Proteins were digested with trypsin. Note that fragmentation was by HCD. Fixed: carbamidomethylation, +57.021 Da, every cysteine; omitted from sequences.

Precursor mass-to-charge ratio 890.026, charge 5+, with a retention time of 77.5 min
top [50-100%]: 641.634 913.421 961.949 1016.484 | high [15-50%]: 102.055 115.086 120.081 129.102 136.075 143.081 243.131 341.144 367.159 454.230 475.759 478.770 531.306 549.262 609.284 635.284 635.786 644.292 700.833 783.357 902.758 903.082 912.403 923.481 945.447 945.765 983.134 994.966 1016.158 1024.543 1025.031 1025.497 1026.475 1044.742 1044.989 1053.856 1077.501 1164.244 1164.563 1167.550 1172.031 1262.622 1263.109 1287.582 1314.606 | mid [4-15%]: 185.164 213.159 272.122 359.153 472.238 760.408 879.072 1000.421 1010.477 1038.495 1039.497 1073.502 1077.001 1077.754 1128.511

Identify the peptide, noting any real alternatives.
1. AAESIDQKNDSQLVIEAYKSGFEPPGDIEFEDYTQPMKR | 99%

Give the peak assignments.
[(531.306, "y4"), (760.408, "y6"), (923.481, "y7"), (1038.495, "y8"), (1167.550, "y9"), (1314.606, "y10"), (913.421, "y15²⁺"), (609.284, "y15³⁺"), (961.949, "y16²⁺"), (641.634, "y16³⁺"), (1026.475, "y17²⁺"), (1128.511, "y19²⁺"), (1172.031, "y20²⁺"), (945.447, "y24³⁺"), (983.134, "y25³⁺"), (1016.158, "y26³⁺"), (1053.856, "y27³⁺"), (143.081, "b2"), (272.122, "b3"), (359.153, "b4"), (472.238, "b5"), (1287.582, "b12"), (644.292, "b12²⁺"), (700.833, "b13²⁺"), (1262.622, "b23²⁺"), (341.144, "b4-H2O"), (454.230, "b5-H2O"), (635.284, "b12-H2O²⁺"), (635.786, "b12-NH3²⁺"), (115.086, "a2"), (185.164, "internal-LV-CO"), (213.159, "internal-LV"), (243.131, "internal-IE"), (367.159, "internal-PPGD"), (102.055, "E immonium"), (120.081, "F immonium"), (136.075, "Y immonium"), (1016.484, "y26³⁺ M+1"), (1039.497, "y8 M+1")]

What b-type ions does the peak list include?
b2, b3, b4, b5, b12, b13 and b23.